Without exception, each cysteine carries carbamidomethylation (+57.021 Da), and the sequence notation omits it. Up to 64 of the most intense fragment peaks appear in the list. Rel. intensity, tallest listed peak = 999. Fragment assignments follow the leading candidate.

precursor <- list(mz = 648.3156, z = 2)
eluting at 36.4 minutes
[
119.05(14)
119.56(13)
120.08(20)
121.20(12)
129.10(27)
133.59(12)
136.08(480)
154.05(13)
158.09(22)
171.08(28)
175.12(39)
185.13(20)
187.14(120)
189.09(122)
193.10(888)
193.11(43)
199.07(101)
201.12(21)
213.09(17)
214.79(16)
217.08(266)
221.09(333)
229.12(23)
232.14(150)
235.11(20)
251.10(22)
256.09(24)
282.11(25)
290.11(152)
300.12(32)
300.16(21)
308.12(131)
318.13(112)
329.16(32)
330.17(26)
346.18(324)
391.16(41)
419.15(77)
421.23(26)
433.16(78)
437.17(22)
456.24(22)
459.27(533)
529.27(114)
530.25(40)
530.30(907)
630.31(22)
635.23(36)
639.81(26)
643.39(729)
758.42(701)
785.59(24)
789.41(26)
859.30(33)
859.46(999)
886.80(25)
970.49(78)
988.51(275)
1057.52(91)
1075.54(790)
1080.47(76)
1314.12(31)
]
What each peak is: [(175.12, "y1"), (232.14, "y2"), (346.18, "y3"), (459.27, "y4"), (530.30, "y5"), (643.39, "y6"), (758.42, "y7"), (859.46, "y8"), (988.51, "y9"), (1075.54, "y10"), (221.09, "b2"), (308.12, "b3"), (437.17, "b4"), (158.09, "y1-17"), (329.16, "y3-17"), (421.23, "y8-18^2"), (970.49, "y9-18"), (1057.52, "y10-18"), (529.27, "y10-18^2"), (290.11, "b3-18"), (419.15, "b4-18"), (635.23, "b6-18"), (193.10, "a2"), (185.13, "int. LA"), (189.09, "int. SE-28"), (199.07, "int. SE-18"), (201.12, "int. DL-28"), (217.08, "int. SE"), (229.12, "int. DL"), (251.10, "int. YS"), (300.12, "int. SET-18"), (300.16, "int. DLA"), (318.13, "int. SET"), (330.17, "int. TDL"), (433.16, "int. SETD"), (136.08, "immonium Y")]
Candidate: GYSETDLALNGR
Match probability: 0.99
Mass error: +1.0 ppm; Matched intensity: 92%; Bond coverage: 10 of 11; Taxon: Homo sapiens; Order not shown by the fragments: G1-Y2

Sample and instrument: Species of origin: Homo sapiens. Fragmentation mode: HCD.